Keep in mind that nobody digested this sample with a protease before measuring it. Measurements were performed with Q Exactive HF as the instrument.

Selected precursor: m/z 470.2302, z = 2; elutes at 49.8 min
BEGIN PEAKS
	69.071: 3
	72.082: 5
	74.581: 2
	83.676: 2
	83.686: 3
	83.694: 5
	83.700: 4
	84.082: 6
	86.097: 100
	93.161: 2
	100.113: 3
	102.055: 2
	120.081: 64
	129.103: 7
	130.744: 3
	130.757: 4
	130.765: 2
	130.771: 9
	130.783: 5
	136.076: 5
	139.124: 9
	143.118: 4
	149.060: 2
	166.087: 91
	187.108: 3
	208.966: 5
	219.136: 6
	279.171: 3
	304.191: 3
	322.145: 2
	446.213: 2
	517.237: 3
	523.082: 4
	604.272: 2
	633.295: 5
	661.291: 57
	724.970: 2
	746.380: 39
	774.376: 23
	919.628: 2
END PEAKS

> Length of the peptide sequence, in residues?
Peptide length = 9 residues.

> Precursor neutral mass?
Mass (neutral) 938.446 Da, computed as (m/z − 1.00728) × 2.

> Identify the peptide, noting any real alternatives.
SRGSESGIF
Confidence: 0.98
Not ruled out: none in contention

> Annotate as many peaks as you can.
| m/z | ion |
|---|---|
| 86.10 | imm L/I |
| 102.06 | imm E |
| 120.08 | imm F |
| 166.09 | y(1) |
| 279.17 | y(2) |
| 322.15 | b(7)-H2O++ |
| 517.24 | b(5) |
| 604.27 | b(6) |
| 633.30 | a(7) |
| 661.29 | b(7) |
| 746.38 | a(8) |
| 774.38 | b(8) |

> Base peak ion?
m/z 86.097 is labelled imm L/I, which refers to the immonium ion of leucine or isoleucine.

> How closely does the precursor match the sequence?
The calculated value is m/z 470.2302, and the resulting error is +0.1 ppm.

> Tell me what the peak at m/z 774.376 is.
The ion b(8) accounts for m/z 774.376: the first 8 residues (SRGSESGI), charge 1+.

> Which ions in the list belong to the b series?
b5, b6, b7 and b8.